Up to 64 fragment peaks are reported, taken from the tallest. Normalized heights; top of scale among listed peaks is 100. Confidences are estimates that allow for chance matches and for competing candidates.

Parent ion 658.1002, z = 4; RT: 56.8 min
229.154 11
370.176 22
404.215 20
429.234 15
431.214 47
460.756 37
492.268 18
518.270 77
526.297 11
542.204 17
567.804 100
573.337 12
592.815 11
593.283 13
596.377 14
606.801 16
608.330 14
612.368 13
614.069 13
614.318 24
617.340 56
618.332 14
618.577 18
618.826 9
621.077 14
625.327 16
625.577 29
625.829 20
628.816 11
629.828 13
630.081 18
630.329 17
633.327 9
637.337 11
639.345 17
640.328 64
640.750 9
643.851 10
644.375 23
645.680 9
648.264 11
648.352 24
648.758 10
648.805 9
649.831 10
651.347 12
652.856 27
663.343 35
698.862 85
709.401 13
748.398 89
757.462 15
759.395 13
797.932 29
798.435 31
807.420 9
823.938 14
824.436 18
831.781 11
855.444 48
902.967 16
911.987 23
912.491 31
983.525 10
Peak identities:
m/z 983.525: y10
m/z 492.268: y10++
m/z 606.801: y12++ +ND
m/z 663.343: y13++ +I
m/z 698.862: y14++ +A
m/z 748.398: y15++ +V
m/z 797.932: y16++ +V
m/z 855.444: y17++ +D
m/z 911.987: y18++ +L
m/z 608.330: y18+++
m/z 593.283: b5
m/z 807.420: b7 +TL
m/z 404.215: b7++
m/z 460.756: b8++ +L
m/z 518.270: b9++ +D
m/z 567.804: b10++ +V
m/z 617.340: b11++ +V
m/z 652.856: b12++ +A
m/z 709.401: b13++ +I
m/z 823.938: b15++ +ND
m/z 643.851: b12-H2O++
m/z 798.435: y16++ isotope
m/z 824.436: b15++ isotope
m/z 912.491: y18++ isotope
Matches:
- HGRQNTLLDVVAINDSGGVKQASHL, 0.90
Modifications: none; Chemical formula: C111H185N37O37; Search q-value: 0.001; Protein: Glyceraldehyde-3-phosphate dehydrogenase A, chloroplastic (GAPA, P50362); Residues: 57-81; Precursor neutral mass: 2628.372 Da

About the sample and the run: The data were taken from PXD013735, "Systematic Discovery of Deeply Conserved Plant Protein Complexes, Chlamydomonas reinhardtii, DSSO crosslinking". Sample from Chlamydomonas reinhardtii. Sample details: run type: fraction series; strain: UTEX 90; material: whole-cell native extract; treatment: DSSO crosslinking (0.5 mM, 1 hour); extract: size exclusion chromatography fraction of native extract; fraction: SEC fraction 15. The peptides result from digestion with chymotrypsin. Fragmentation was carried out by CID, with Orbitrap Fusion Lumos as the instrument.